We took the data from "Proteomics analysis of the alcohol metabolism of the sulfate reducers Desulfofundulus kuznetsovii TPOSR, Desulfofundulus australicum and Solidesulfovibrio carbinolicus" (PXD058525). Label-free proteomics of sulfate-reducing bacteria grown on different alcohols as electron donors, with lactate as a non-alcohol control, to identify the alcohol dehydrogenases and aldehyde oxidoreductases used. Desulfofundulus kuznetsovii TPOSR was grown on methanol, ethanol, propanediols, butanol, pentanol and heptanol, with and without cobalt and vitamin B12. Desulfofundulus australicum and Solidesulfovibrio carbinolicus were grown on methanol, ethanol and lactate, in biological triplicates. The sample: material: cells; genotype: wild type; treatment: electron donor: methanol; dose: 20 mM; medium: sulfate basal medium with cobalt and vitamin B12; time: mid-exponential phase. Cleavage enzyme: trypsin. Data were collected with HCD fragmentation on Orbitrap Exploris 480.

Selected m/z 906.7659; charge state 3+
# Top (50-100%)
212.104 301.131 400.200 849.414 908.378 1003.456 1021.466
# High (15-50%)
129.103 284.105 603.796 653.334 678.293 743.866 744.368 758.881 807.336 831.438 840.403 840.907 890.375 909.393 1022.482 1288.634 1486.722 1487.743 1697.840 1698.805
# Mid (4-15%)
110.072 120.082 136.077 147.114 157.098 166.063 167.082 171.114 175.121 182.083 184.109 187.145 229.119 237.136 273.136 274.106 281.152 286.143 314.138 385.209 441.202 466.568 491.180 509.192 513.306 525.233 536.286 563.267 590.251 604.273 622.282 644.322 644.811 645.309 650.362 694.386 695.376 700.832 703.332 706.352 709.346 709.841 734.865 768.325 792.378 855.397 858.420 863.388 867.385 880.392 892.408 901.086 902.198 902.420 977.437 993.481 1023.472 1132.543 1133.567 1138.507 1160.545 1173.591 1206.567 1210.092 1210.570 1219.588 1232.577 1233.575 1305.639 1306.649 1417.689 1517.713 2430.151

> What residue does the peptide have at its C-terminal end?
Tyrosine, written Y.

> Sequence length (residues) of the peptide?
Residue count: 23.

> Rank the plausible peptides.
YHVYDETIPNPTDENVHKGVEVY [99%]

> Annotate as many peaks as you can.
imm H 110.072, int. GV-CO 129.103, imm Y 136.077, int. GV 157.098, y1 182.083, int. PN-CO 184.109, int. PN 212.104, int. VE 229.119, int. HV 237.136, a2 273.136, y2 281.152, int. GVE 286.143, b2 301.131, int. PTD 314.138, int. GVEV 385.209, b3 400.200, int. YDET 509.192, int. PNPTD 525.233, b4 563.267, y11 2+ 644.811, y11 2+ isotope 645.309, b5 678.293, y6 694.386, y13-H2O 2+ 734.865, y13 2+ 743.866, y13 2+ isotope 744.368, y14-NH3 2+ 792.378, b6 807.336, y7 831.438, y15-H2O 2+ 840.403, y15-NH3 2+ 840.907, y15 2+ 849.414, a7 880.392, b7-H2O 890.375, precursor-NH3 3+ 901.086, b7 908.378, b8-H2O 1003.456, b8 1021.466, y10 1173.591, b21-H2O 2+ 1210.570, b21 2+ 1219.588, b10 1232.577, b10 isotope 1233.575, y11 1288.634, y13 1486.722, y15 1697.840

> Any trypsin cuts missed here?
1, C-terminal to K18.